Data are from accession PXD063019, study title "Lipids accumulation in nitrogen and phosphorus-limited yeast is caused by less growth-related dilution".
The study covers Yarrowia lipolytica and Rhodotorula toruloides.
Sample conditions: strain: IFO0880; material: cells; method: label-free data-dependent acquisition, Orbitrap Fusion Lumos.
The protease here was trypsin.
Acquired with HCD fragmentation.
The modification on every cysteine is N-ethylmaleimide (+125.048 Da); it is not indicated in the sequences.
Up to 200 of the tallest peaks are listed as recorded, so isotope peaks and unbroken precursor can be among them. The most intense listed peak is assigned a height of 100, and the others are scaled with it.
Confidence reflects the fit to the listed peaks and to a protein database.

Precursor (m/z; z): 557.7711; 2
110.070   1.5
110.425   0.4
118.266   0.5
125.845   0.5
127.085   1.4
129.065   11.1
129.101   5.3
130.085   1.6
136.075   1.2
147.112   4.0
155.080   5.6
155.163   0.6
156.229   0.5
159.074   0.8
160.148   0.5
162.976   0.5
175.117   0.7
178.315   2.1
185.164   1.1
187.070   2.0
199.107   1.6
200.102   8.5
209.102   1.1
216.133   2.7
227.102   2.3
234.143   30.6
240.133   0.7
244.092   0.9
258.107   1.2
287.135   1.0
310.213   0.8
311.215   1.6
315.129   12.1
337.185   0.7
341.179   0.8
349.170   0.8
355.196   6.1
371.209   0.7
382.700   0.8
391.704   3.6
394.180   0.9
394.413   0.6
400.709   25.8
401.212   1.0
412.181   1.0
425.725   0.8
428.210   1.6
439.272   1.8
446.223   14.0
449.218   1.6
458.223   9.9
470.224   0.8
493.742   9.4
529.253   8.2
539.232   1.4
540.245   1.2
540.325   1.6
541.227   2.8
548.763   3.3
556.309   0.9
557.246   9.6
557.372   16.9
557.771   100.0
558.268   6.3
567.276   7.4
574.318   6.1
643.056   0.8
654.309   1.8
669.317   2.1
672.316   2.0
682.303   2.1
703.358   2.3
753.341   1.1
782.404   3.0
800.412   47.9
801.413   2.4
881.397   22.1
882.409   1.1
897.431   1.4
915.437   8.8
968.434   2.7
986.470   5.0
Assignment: GAADPEKPDSK
Posterior probability: 99%
Chemical formula: C46H75N13O19
Monoisotopic mass: 1113.5302 Da
Mass error: -2.3 ppm
Backbone bonds with an ion: 10 of 10
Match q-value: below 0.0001
Termini: one end was not made by the enzyme
Order not fixed by the main ion series: none
Peak assignments:
* 147.112 = y1
* 234.143 = y2
* 349.170 = y3
* 446.223 = y4
* 574.318 = y5
* 703.358 = y6
* 800.412 = y7
* 400.709 = y7++
* 915.437 = y8
* 458.223 = y8++
* 986.470 = y9
* 493.742 = y9++
* 529.253 = y10++
* 129.065 = b2
* 200.102 = b3
* 315.129 = b4
* 412.181 = b5
* 541.227 = b6
* 669.317 = b7
* 881.397 = b9
* 968.434 = b10
* 129.101 = y1-H2O
* 130.085 = y1-NH3
* 216.133 = y2-H2O
* 428.210 = y4-H2O
* 782.404 = y7-H2O
* 391.704 = y7-H2O++
* 897.431 = y8-H2O
* 449.218 = y8-H2O++
* 287.135 = a4
* 548.763 = parent-H2O++
* 557.771 = parent++
* 159.074 = int. AD-CO
* 187.070 = int. AD
* 199.107 = int. PE-CO
* 227.102 = int. PE
* 258.107 = int. AAD
* 337.185 = int. PEK-H2O
* 341.179 = int. KPD
* 355.196 = int. PEK
* 470.224 = int. DPEK
* 567.276 = int. PEKPD
* 654.309 = int. PEKPDS
* 401.212 = y7++ iso1
* 558.268 = parent++ iso1
* 801.413 = y7 iso1